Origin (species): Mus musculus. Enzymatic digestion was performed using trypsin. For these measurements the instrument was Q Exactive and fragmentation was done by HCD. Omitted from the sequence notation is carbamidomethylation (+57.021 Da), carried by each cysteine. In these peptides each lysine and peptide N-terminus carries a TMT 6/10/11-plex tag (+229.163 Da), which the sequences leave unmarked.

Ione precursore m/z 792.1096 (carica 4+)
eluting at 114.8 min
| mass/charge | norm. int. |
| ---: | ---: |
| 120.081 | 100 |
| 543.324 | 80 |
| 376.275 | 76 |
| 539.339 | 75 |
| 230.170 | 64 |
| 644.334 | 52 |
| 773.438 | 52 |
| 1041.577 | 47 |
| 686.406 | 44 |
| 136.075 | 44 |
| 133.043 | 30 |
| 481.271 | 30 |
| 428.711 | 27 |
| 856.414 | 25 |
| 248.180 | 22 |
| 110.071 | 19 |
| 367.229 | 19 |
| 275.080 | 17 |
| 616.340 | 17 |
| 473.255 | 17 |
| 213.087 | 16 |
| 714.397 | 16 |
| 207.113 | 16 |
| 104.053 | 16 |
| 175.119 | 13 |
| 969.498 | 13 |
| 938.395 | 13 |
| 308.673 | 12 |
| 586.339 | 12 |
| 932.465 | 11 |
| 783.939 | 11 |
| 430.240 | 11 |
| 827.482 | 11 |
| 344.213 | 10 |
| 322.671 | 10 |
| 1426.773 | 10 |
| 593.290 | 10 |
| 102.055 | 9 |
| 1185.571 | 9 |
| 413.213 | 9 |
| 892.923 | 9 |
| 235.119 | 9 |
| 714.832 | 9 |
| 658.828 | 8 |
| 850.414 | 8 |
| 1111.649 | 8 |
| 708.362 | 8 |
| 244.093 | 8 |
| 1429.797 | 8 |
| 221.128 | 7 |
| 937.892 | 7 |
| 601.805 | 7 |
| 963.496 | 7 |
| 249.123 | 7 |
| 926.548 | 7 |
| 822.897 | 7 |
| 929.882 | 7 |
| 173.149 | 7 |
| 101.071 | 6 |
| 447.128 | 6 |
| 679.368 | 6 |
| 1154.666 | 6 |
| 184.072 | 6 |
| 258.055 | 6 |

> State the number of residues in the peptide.
Residues: 22.

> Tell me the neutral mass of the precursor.
Taking the proton mass 1.00728 off the m/z and then multiplying by 4 gives 3164.409 Da.

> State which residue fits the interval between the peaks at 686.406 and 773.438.
Observed difference: 87.032. Matching residue: serine (S). Residue mass: 87.032.

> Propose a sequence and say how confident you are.
  HNYPDLTDQDCNGDMCNLSFYK, 0.99

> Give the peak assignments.
101.071 immonium Q; 104.053 immonium M; 110.071 immonium H; 120.081 immonium F; 133.043 immonium C(cam); 136.075 immonium Y; 213.087 internal PD; 230.170 cleaved tag; 244.093 internal DQ; 275.080 internal CN; 322.671 b(3)^2+; 367.229 b(1); 376.275 y(1); 428.711 b(5)^2+; 447.128 internal DCNG; 481.271 b(2); 539.339 y(2); 593.290 b(8)^2+; 616.340 a(3); 644.334 b(3); 686.406 y(3); 714.832 b(10)^2+; 773.438 y(4); 856.414 b(5); 937.892 b(14)^2+; 938.395 b(14)^2+ isotope; 969.498 b(6); 1185.571 b(8)
Probable second peptide in the scan: NELQLVDLPTGR (2+), giving 175.119 y(1); 430.240 y(4); 473.255 b(2); 543.324 y(5); 586.339 b(3); 714.397 b(4); 827.482 b(5); 926.548 b(6); 1041.577 b(7); 1111.649 y(10); 1154.666 b(8)